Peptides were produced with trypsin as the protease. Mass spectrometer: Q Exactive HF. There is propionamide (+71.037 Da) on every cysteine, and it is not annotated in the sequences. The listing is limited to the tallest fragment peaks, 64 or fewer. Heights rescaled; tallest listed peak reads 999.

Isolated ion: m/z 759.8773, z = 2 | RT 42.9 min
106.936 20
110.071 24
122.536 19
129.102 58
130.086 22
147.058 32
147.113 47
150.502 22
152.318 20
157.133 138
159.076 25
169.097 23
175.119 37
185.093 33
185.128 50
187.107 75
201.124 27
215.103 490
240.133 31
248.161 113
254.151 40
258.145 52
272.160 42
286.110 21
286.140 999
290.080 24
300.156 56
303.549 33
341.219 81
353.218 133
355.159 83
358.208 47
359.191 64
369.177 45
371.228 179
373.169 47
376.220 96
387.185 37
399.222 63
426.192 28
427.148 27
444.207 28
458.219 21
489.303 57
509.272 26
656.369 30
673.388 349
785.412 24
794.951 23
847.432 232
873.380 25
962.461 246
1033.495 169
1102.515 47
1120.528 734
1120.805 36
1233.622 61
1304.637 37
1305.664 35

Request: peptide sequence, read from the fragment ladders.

The precursor appears at m/z 759.8773 with charge 2+; its neutral mass is 1517.740 Da.

y ladder, starting at 19.018 for water plus a proton, read from the C-terminus:
y1 147.113: +128.095 = K
y2 248.161: +101.048 = T
y3 376.220: +128.059 = Q
y4 489.303: +113.083 = L/I
y6 673.388: +184.085 = a gap that fits P + S (order open)
y7 847.432: +174.044 = C(+71.04)
y8 962.461: +115.029 = D
y9 1033.495: +71.034 = A
y10 1120.528: +87.033 = S
y11 1233.622: +113.094 = L/I
Spacing between the final y ion and MH+: 285.13 = a gap that fits E + R (order open)

b ladder, starting at 1.007 for a proton, read from the N-terminus:
b2 215.103: +214.096 = a gap that fits D + V (order open)
b3 286.140: +71.037 = A
b4 399.222: +113.082 = L/I

What the steps support is <214.096>ALSADC<184.085>LQTK; they leave the rest open. Leu and Ile weigh the same, so both are written L.

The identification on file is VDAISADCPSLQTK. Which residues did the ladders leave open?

Gap 214.096 -> VD (214.095)
Gap 184.085 -> PS (184.085)
Peptide mass: 1517.740 Da (calculated).

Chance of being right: 0.99
Interpreted peaks: 147.113: y1 | 248.161: y2 | 376.220: y3 | 489.303: y4 | 673.388: y6 | 847.432: y7 | 962.461: y8 | 1033.495: y9 | 1120.528: y10 | 1233.622: y11 | 1304.637: y12 | 215.103: b2 | 286.140: b3 | 399.222: b4 | 129.102: y1-H2O | 130.086: y1-NH3 | 358.208: y3-H2O | 359.191: y3-NH3 | 656.369: y6-NH3 | 1102.515: y10-H2O | 187.107: a2 | 258.145: a3 | 371.228: a4 | 157.133: int AI-CO | 159.076: int SA | 185.093: int PS | 185.128: int AI | 201.124: int IS | 254.151: int AIS-H2O | 272.160: int AIS | 290.080: int DC | 300.156: int DAI | 387.185: int DAIS